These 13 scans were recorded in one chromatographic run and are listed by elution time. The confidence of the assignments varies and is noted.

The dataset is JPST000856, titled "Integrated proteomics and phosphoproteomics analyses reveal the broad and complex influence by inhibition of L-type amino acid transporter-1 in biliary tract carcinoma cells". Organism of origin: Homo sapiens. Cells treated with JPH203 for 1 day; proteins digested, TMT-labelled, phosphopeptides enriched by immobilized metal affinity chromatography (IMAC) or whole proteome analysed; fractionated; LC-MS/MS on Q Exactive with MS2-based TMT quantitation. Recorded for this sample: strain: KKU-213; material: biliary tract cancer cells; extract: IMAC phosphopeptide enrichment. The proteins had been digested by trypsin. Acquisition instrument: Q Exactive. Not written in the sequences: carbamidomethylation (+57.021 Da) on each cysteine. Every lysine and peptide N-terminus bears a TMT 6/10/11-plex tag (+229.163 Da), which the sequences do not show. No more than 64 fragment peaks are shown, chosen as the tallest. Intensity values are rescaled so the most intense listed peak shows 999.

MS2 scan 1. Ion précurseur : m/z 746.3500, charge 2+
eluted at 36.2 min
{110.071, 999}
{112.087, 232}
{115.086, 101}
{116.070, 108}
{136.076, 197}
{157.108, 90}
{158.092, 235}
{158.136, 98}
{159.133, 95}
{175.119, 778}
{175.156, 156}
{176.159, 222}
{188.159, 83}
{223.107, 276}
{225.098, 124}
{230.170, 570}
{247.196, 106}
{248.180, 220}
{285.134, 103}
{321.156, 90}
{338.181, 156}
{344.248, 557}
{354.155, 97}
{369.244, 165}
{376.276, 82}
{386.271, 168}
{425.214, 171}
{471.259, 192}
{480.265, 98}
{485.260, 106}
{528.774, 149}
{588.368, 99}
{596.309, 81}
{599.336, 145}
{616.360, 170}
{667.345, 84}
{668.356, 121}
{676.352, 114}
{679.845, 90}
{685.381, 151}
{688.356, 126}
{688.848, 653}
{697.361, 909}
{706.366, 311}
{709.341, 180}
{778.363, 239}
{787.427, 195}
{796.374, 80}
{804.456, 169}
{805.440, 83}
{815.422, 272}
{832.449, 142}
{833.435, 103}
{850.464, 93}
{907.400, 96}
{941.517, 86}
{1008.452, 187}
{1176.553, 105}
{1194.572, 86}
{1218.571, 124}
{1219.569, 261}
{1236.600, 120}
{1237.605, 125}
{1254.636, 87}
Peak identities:
immonium H: 110.07
precursor-H3PO4++: 697.36
y1+: 175.12
cleaved tag: 230.17
y6-H3PO4+: 778.36
y1-NH3+: 158.09
immonium R-NH3: 112.09
immonium Y: 136.08
y8-H3PO4+: 1008.45
y5+: 709.34
y3+: 425.21
b3+: 616.36
b1+: 386.27
y2+: 338.18
b4-H3PO4+: 685.38
b7-H3PO4++: 528.77
b3-NH3+: 599.34
b5-H3PO4+: 832.45
HS internal: 225.10
b6-H3PO4++: 485.26
FH internal: 285.13
a3+: 588.37
y7-H3PO4+: 907.40
y1-H2O+: 157.11
y2-NH3+: 321.16
Best candidate: RTES[+79.9663]FHSYR
Estimated confidence: strong
Other contenders: RTESFHS[+79.9663]YR (very weak)
Too few site-determining ions to place the modification firmly.

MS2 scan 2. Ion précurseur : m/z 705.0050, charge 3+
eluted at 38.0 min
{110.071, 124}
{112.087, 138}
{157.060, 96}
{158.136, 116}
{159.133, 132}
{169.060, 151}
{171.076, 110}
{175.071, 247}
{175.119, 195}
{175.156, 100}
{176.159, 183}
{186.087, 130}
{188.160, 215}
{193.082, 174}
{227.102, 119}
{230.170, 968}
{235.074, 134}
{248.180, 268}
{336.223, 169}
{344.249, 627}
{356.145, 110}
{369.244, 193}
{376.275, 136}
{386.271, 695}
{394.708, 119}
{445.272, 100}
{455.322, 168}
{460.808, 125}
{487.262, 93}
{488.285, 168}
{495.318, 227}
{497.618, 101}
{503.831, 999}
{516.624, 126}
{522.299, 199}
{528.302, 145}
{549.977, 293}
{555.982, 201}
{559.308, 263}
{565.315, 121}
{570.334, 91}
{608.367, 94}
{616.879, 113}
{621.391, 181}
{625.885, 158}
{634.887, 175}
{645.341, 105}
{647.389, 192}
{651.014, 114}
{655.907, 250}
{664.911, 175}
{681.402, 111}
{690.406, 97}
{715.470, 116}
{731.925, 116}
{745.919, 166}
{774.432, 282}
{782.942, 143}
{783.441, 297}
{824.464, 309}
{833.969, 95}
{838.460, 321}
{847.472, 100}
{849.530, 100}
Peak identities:
b5-H3PO4++: 503.83
cleaved tag: 230.17
b1+: 386.27
b11-H3PO4++: 838.46
b10-H3PO4++: 774.43
y2-H2O+: 175.07
y2+: 193.08
a2+: 455.32
b9-H3PO4++: 745.92
immonium R-NH3: 112.09
b4-NH3++: 460.81
b7-H3PO4++: 616.88
b8-H3PO4++: 681.40
PEE internal: 356.15
Best candidate: RPPKS[+79.9663]PEEEGQM[+15.9949]SS
Estimated confidence: very strong

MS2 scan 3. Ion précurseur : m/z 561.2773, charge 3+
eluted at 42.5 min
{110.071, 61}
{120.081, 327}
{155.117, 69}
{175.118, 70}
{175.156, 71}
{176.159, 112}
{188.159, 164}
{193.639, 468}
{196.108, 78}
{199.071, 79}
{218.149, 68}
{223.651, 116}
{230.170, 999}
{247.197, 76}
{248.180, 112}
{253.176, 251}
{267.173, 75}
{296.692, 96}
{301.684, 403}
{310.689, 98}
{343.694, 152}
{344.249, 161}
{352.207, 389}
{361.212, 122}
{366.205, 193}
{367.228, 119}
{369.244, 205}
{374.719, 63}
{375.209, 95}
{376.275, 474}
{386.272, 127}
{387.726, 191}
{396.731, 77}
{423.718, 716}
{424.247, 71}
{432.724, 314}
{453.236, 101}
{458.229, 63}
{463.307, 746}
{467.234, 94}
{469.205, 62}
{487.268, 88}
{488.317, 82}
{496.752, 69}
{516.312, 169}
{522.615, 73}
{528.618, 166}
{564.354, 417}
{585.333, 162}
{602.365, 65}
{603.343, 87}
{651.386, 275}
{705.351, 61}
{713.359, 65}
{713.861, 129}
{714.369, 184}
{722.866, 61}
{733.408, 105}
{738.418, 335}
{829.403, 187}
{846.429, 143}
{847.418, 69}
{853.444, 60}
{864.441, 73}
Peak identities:
cleaved tag: 230.17
y2+: 463.31
b5-H3PO4++: 423.72
y1+: 376.28
b1++: 193.64
y3+: 564.35
b3-H3PO4++: 301.68
y5+: 738.42
immonium F: 120.08
y4+: 651.39
b4-H3PO4++: 366.21
b2-NH3+: 516.31
precursor-H3PO4+++: 528.62
b5-H3PO4+: 846.43
b1+: 386.27
b6-H3PO4++: 467.23
b2++: 267.17
b3-H3PO4+: 602.37
y6+: 853.44
Best candidate: RFS[+79.9663]EDSSTSK
Estimated confidence: very strong

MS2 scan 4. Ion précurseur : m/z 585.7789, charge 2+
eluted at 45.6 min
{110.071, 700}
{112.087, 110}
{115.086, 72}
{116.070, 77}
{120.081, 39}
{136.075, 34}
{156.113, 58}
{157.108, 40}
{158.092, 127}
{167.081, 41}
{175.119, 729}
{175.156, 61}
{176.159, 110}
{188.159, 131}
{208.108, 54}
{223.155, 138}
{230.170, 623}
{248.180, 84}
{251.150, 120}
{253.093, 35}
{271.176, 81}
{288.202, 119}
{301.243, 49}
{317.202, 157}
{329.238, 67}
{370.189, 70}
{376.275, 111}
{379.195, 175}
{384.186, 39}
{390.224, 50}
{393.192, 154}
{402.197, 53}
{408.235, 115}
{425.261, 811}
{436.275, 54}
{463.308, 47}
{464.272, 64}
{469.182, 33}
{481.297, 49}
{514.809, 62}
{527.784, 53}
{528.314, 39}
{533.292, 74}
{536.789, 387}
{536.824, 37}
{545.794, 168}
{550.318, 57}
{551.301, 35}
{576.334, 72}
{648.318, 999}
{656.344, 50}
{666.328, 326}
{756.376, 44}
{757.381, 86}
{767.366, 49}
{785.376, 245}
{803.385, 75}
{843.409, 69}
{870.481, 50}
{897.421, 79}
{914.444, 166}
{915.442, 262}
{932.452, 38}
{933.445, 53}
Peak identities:
b4-H3PO4+: 648.32
y3+: 425.26
y1+: 175.12
immonium H: 110.07
cleaved tag: 230.17
precursor-H3PO4++: 536.79
b5-H3PO4+: 785.38
b1+: 317.20
b5-H3PO4++: 393.19
HI-CO internal: 223.16
y1-NH3+: 158.09
HI internal: 251.15
y2+: 288.20
y3-NH3+: 408.24
immonium R-NH3: 112.09
y2-NH3+: 271.18
b3-H3PO4+: 533.29
b2+: 464.27
a2+: 436.28
y6-H3PO4+: 756.38
y1-H2O+: 157.11
immonium F: 120.08
DH internal: 253.09
Best candidate: SFS[+79.9663]DHIR
Estimated confidence: very strong
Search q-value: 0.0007

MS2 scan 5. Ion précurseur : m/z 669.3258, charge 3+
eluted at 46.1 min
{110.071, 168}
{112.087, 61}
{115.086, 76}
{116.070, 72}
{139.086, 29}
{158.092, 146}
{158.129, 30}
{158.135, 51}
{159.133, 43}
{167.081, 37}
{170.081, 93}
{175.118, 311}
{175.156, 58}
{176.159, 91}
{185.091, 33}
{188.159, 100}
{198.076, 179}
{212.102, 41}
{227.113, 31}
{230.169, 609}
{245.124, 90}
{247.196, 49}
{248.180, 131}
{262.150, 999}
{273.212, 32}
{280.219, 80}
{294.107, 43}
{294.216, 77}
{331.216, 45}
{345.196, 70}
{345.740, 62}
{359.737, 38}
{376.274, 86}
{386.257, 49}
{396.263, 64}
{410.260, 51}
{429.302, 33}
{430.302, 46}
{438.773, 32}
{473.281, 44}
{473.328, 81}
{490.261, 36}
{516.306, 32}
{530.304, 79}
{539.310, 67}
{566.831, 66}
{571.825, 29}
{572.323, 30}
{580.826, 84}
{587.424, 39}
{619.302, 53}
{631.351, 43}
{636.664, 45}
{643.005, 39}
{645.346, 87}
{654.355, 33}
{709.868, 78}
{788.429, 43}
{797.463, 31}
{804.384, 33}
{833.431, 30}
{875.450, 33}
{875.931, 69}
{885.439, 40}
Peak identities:
y2+: 262.15
cleaved tag: 230.17
y1+: 175.12
y1-NH3+: 158.09
y2-NH3+: 245.12
b8-H3PO4++: 645.35
b7-H3PO4++: 580.83
b6-H3PO4++: 530.30
b9-H3PO4++: 709.87
b1++: 294.22
immonium R-NH3: 112.09
y5+: 619.30
b3++: 410.26
precursor-H3PO4+++: 636.66
b5-H3PO4++: 473.28
b1+: 587.42
b2++: 359.74
y4+: 490.26
b4++: 438.77
Best candidate: KMTGS[+79.9663]NTEEIDSR
Estimated confidence: strong
Other contenders: KMTGSNT[+79.9663]EEIDSR (very weak)
Too few site-determining ions to place the modification firmly.

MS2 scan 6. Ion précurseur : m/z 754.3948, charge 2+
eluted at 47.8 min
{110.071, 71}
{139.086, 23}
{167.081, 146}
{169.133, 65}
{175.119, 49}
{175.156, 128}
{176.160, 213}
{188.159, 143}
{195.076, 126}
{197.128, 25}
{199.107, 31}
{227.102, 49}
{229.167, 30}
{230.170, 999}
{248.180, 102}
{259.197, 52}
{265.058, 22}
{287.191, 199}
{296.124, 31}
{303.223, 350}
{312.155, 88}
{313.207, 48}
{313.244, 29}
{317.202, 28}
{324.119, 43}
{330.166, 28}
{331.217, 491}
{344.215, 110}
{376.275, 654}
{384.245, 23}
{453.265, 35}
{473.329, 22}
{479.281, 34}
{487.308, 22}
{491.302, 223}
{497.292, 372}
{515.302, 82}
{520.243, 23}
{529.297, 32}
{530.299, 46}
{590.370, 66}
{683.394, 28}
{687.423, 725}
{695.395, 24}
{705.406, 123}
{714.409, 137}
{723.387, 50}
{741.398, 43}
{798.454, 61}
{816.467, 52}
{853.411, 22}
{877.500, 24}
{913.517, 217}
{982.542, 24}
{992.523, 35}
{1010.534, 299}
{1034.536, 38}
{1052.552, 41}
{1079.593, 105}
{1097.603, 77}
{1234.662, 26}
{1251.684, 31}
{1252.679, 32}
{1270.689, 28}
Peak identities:
cleaved tag: 230.17
y4+: 687.42
y1+: 376.28
b1+: 331.22
b3-H3PO4+: 497.29
a1+: 303.22
y2+: 491.30
y6+: 913.52
precursor-H3PO4++: 705.41
y4++: 344.22
y8-H3PO4+: 1079.59
PVD internal: 312.16
y3+: 590.37
PV-CO internal: 169.13
y5-H2O+: 798.45
y5+: 816.47
b5-H3PO4+: 723.39
PE internal: 227.10
b8-H3PO4+: 1034.54
PE-CO internal: 199.11
PV internal: 197.13
y7-H3PO4+: 982.54
PS[+79.9663] internal: 265.06
Best candidate: TPS[+79.9663]PEPVDK
Estimated confidence: strong

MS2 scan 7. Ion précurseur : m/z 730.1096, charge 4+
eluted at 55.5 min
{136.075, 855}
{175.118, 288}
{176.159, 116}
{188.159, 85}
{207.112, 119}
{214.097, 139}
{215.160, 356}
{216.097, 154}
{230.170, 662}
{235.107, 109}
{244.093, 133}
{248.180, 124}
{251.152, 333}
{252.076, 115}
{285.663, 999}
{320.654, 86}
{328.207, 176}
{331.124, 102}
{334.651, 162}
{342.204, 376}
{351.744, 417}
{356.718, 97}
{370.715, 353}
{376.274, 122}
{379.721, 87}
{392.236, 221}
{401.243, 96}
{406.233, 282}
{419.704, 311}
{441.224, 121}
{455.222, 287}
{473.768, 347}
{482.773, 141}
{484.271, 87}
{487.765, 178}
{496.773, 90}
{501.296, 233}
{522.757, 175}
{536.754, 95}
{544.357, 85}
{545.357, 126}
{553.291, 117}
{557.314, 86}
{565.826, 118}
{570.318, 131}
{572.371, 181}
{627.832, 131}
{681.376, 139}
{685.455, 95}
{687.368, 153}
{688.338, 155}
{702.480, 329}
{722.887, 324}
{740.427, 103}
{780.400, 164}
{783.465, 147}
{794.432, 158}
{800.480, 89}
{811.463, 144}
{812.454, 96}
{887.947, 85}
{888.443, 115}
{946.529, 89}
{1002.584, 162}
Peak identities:
b3-H3PO4++: 285.66
immonium Y: 136.08
cleaved tag: 230.17
y4++: 351.74
b4-H3PO4++: 342.20
b5-H3PO4++: 370.72
b2++: 251.15
y4+: 702.48
y11++: 722.89
b5++: 419.70
y1+: 175.12
b6++: 455.22
b6-H3PO4++: 406.23
b2+: 501.30
y3-NH3+: 572.37
b7-H3PO4++: 487.77
y12++: 780.40
b3++: 334.65
y7+: 1002.58
b11-H3PO4++: 688.34
SQ internal: 216.10
y10++: 687.37
b6-H3PO4+: 811.46
QD internal: 244.09
b3-H3PO4+: 570.32
AY-CO internal: 207.11
y8++: 565.83
y14++ isotope: 888.44
AY internal: 235.11
b5-H3PO4+: 740.43
SQD internal: 331.12
y4-NH3+: 685.46
b7++: 536.75
y5-NH3+: 800.48
b2-NH3+: 484.27
y8-NH3++: 557.31
y14++: 887.95
Best candidate: RDS[+79.9663]LGAYASQDANEQGQDLGKR
Estimated confidence: very strong
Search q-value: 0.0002

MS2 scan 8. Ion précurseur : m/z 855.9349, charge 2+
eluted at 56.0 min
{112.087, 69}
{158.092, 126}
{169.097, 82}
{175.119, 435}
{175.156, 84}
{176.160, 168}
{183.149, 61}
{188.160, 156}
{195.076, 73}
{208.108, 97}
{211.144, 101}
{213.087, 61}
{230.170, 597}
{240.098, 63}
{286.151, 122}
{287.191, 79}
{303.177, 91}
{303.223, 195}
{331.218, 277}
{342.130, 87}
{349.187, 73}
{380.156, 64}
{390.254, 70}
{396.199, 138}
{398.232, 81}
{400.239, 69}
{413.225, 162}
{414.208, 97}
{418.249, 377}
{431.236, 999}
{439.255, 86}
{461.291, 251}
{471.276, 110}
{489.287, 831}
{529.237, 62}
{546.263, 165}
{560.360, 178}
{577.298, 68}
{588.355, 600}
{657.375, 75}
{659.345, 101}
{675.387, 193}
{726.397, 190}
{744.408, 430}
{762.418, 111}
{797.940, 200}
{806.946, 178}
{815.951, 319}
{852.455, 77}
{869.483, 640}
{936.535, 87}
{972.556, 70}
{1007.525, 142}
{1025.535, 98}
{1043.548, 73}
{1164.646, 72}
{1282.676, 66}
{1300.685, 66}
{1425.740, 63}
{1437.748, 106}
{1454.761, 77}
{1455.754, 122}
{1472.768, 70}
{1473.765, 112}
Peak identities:
y3+: 431.24
b3+: 489.29
y7+: 869.48
b4+: 588.36
cleaved tag: 230.17
y1+: 175.12
b6-H3PO4+: 744.41
b2+: 418.25
b1+: 331.22
a3+: 461.29
a1+: 303.22
b5+: 675.39
precursor-H3PO4++: 806.95
a4+: 560.36
y4+: 546.26
y3-H2O+: 413.23
y1-NH3+: 158.09
y2-NH3+: 286.15
b3-H2O+: 471.28
y5+: 659.35
PL internal: 211.14
y9-H3PO4+: 1025.54
y3-NH3+: 414.21
y2+: 303.18
PLLD internal: 439.26
y7-NH3+: 852.46
b5-H2O+: 657.38
a2+: 390.25
immonium R-NH3: 112.09
b2-H2O+: 400.24
y12-H3PO4+: 1282.68
y4-NH3+: 529.24
PL-CO internal: 183.15
Best candidate: TSAVSS[+79.9663]PLLDQQR
Estimated confidence: very strong

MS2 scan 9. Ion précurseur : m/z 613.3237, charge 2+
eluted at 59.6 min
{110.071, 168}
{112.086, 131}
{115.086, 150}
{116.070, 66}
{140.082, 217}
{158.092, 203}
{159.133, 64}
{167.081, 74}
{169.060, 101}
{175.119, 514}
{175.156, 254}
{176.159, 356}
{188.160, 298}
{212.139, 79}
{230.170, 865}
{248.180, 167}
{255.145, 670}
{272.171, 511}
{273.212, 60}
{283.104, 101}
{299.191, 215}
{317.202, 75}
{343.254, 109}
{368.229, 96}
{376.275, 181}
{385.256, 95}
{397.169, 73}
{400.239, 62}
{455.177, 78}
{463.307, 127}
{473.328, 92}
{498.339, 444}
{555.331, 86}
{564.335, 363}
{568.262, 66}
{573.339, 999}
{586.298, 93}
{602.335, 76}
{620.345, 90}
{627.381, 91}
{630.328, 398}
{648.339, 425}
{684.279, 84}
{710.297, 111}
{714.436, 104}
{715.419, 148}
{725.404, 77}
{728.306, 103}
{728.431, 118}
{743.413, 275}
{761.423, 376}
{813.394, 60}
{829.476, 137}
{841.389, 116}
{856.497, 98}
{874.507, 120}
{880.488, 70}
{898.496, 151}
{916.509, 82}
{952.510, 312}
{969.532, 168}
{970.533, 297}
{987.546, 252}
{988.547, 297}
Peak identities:
cleaved tag: 230.17
y2-NH3+: 255.15
y1+: 175.12
y2+: 272.17
y4+: 498.34
b4-H3PO4+: 630.33
precursor-H3PO4++: 564.34
b5-H3PO4+: 743.41
y1-NH3+: 158.09
y7+: 829.48
immonium R-NH3: 112.09
y6+: 728.43
b5+: 841.39
b4-H2O+: 710.30
b4+: 728.31
b6-H3PO4+: 856.50
y3-NH3+: 368.23
y3+: 385.26
y5+: 627.38
b1+: 397.17
b2-H3PO4+: 400.24
a5+: 813.39
Best candidate: S[+79.9663]TTELLPR
Estimated confidence: strong
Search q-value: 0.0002

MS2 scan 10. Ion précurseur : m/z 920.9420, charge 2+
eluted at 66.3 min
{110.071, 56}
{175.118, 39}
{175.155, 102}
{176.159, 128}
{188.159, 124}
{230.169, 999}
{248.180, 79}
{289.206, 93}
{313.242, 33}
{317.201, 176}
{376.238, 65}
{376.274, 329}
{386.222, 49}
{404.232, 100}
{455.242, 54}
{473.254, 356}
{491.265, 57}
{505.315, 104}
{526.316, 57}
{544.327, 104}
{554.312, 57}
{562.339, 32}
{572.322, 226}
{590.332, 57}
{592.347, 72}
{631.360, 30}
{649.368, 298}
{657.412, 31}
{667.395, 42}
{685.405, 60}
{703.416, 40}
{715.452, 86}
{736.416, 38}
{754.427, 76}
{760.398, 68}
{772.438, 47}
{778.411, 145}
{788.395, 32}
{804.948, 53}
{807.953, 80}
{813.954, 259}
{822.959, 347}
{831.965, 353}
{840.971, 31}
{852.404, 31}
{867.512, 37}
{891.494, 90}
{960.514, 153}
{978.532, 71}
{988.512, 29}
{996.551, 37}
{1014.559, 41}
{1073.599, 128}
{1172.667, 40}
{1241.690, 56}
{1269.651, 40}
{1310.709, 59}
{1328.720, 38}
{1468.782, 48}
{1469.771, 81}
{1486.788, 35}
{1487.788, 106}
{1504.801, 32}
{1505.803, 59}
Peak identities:
cleaved tag: 230.17
b3-H3PO4+: 473.25
y1+: 376.27
y4+: 649.37
b4-H3PO4+: 572.32
b1+: 317.20
y7-H3PO4+: 960.51
y5+: 778.41
y8-H3PO4+: 1073.60
y2+: 505.32
b2+: 404.23
a1+: 289.21
y6+: 891.49
y3+: 592.35
y5-H2O+: 760.40
a2+: 376.24
b5-H3PO4+: 685.41
b2-H2O+: 386.22
y9-H3PO4+: 1172.67
b6-H3PO4+: 852.40
y4-H2O+: 631.36
Best candidate: SSS[+79.9663]VLS[+79.9663]LEGSEK
Estimated confidence: very strong

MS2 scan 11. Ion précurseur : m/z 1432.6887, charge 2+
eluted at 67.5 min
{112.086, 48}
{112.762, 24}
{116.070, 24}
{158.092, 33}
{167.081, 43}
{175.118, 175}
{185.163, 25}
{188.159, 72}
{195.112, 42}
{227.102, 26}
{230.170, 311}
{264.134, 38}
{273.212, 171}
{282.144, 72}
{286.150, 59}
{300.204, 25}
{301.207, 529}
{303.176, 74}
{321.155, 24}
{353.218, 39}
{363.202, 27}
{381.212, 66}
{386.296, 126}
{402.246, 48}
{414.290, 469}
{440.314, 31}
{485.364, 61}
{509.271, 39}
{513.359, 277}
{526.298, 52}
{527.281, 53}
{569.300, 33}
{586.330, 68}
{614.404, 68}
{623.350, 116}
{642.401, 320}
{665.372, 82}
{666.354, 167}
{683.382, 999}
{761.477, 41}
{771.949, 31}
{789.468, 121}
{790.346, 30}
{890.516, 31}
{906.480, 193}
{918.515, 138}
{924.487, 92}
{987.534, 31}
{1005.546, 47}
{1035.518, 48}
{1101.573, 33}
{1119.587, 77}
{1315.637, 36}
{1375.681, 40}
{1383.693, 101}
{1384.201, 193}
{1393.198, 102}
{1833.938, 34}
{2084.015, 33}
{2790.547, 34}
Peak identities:
y6+: 683.38
b1+: 301.21
b2+: 414.29
b4+: 642.40
cleaved tag: 230.17
b3+: 513.36
precursor-H3PO4++ isotope: 1384.20
y9-H3PO4+: 906.48
y1+: 175.12
a1+: 273.21
y6-NH3+: 666.35
b6+: 918.52
a2+: 386.30
b5+: 789.47
precursor-H3PO4++: 1383.69
y6-H2O+: 665.37
b8+: 1119.59
y2+: 303.18
PPS internal: 282.14
y5+: 586.33
a4+: 614.40
PPSV internal: 381.21
a3+: 485.36
y2-NH3+: 286.15
immonium R-NH3: 112.09
y3+: 402.25
y10-H3PO4+: 1035.52
b7+: 1005.55
PP internal: 195.11
a5+: 761.48
PPSVQ internal: 509.27
PPS-H2O internal: 264.13
b8-H2O+: 1101.57
y5-NH3+: 569.30
b17-H3PO4+: 2084.02
y1-NH3+: 158.09
a6+: 890.52
b7-H2O+: 987.53
PE internal: 227.10
Best candidate: ALVEFESNPEETREPGS[+79.9663]PPSVQR
Estimated confidence: strong
Other contenders: ALVEFESNPEET[+79.9663]REPGSPPSVQR (very weak)
Too few site-determining ions to place the modification firmly.

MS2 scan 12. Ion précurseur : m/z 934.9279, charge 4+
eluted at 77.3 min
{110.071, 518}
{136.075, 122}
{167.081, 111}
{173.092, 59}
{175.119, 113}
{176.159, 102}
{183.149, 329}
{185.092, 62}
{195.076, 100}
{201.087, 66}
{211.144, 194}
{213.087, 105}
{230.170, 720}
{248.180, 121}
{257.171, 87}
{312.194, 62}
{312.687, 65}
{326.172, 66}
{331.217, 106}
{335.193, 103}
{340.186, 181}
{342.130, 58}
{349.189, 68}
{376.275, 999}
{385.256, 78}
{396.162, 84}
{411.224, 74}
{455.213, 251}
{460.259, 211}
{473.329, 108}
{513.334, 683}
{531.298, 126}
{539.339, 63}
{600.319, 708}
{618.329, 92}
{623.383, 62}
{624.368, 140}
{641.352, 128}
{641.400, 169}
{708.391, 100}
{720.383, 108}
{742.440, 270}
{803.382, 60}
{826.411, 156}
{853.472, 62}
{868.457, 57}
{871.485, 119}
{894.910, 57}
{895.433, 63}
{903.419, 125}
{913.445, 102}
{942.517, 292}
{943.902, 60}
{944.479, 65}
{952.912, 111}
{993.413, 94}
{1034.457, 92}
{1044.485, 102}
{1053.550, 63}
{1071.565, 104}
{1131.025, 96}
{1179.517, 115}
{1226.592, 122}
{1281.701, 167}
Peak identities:
y1+: 376.28
cleaved tag: 230.17
b4-H3PO4+: 600.32
y2+: 513.33
immonium H: 110.07
PI-CO internal: 183.15
y6+: 942.52
y4+: 742.44
PIED internal: 455.21
b2+: 460.26
PI internal: 211.14
PIE internal: 340.19
y3+: 641.40
y9+: 1281.70
b6-H3PO4+: 826.41
y3-NH3+: 624.37
y9++: 641.35
b3+: 531.30
y5+: 871.49
b20-H3PO4++: 1179.52
PS-H2O internal: 167.08
b1+: 331.22
DP internal: 213.09
y7+: 1071.57
b7-H3PO4+: 913.45
b8-H3PO4+: 1044.49
b7-H2O+: 993.41
y2++: 257.17
HGSN internal: 396.16
PLEA internal: 411.22
DPL internal: 326.17
EA internal: 201.09
y3-NH3++: 312.69
y7-H2O+: 1053.55
y5-H2O+: 853.47
PS internal: 185.09
y3-H2O+: 623.38
EA-CO internal: 173.09
EDP internal: 342.13
y13++: 868.46
Best candidate: TEAS[+79.9663]PESMLS[+79.9663]PSHGSNPIEDPLEAETQHK
Estimated confidence: moderate
Other contenders: TEAS[+79.9663]PESMLSPS[+79.9663]HGSNPIEDPLEAETQHK (very weak); TEAS[+79.9663]PESMLSPSHGS[+79.9663]NPIEDPLEAETQHK (very weak)
Too few site-determining ions to place the modification firmly.

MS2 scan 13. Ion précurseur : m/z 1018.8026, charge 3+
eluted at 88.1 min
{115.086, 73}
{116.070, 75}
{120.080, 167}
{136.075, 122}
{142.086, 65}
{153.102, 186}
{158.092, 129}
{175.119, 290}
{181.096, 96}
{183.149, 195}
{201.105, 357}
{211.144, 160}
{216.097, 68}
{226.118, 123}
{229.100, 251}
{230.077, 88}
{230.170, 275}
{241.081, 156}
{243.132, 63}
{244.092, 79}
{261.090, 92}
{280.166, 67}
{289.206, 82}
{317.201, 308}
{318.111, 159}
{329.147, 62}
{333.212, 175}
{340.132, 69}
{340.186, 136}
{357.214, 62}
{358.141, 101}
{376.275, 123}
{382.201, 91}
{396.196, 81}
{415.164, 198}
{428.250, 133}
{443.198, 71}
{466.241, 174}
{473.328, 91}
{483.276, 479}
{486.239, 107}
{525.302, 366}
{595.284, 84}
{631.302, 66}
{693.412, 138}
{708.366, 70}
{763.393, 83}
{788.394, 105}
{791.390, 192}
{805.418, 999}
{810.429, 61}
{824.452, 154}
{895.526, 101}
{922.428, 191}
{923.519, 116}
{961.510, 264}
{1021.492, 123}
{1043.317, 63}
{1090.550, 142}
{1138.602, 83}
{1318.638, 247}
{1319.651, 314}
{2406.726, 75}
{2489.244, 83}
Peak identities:
y6+: 805.42
b3-H3PO4+: 483.28
PM-CO internal: 201.11
y11+ isotope: 1319.65
b1+: 317.20
y1+: 175.12
cleaved tag: 230.17
y8+: 961.51
PM internal: 229.10
y11+: 1318.64
PMEG internal: 415.16
PL-CO internal: 183.15
b5+: 791.39
b6+: 922.43
y3+: 466.24
PL internal: 211.14
MEG internal: 318.11
b6-H3PO4+: 824.45
y9+: 1090.55
b5-H3PO4+: 693.41
PLE internal: 340.19
y1-NH3+: 158.09
b7+: 1021.49
immonium Y: 136.08
b7-H3PO4+: 923.52
y6-NH3+: 788.39
EPM internal: 358.14
ME internal: 261.09
DN internal: 230.08
y4+: 595.28
a5+: 763.39
a1+: 289.21
NE internal: 244.09
y5+: 708.37
EPM-H2O internal: 340.13
NE-CO internal: 216.10
LE internal: 243.13
VDN internal: 329.15
Best candidate: SPS[+79.9663]PLMVVDNEEEPMEGVPLEQYR
Estimated confidence: very strong
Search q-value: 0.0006